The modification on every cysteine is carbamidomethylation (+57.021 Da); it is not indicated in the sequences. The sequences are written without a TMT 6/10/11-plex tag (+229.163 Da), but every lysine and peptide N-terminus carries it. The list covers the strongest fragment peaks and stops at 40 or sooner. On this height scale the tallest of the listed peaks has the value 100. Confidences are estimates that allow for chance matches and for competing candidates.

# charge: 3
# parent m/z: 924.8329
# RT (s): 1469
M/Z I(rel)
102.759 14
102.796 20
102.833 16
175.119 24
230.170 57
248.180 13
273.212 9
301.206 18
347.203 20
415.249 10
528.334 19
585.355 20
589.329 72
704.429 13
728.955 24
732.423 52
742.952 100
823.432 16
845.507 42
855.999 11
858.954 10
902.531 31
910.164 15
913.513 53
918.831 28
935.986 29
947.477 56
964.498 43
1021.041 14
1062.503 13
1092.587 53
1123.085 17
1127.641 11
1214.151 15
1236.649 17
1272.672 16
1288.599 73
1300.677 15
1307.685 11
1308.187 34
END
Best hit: AGGLGFIGPGAKPEDTAADLETAR
How sure: firm, 99%
Calculated mass: 2771.4860 Da; Intensity explained: 83%; Bond coverage: 15 of 23; Measured neutral mass: 2771.477 Da
What each peak is:
mz,ion
175.119,y1 +R
347.203,y3 +TA
589.329,y5 +LE
947.477,y9
1062.503,y10 +D
1288.599,y12 +PE
823.432,y13^2 +K
858.954,y14^2 +A
935.986,y16^2 +PG
964.498,y17^2 +G
1021.041,y18^2 +I
1123.085,y20^2 +GF
1236.649,y23^2 +GGL
301.206,b1 +A
415.249,b3 +GG
528.334,b4 +L
585.355,b5 +G
732.423,b6 +F
845.507,b7 +I
902.531,b8 +G
1127.641,b11 +PGA
742.952,b12^2 +K
855.999,b14^2 +PE
913.513,b15^2 +D
1092.587,b19^2
273.212,a1
704.429,a6
918.831,p-18^3
230.170,whole tag

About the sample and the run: This sample is of Thermochaetoides thermophila origin. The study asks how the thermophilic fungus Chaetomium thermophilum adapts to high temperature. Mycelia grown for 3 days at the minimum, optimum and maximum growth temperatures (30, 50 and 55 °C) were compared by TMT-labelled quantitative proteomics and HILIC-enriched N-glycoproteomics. Conditions of this sample: strain: CGMCC 3.17990; material: mycelium; medium: CCM medium; time: 3 days growth; temperature: 30, 50 and 55 °C mixed in one TMT set; fraction: 16. Proteins were cut into peptides with trypsin. Instrument: Q Exactive Plus; fragmentation: HCD.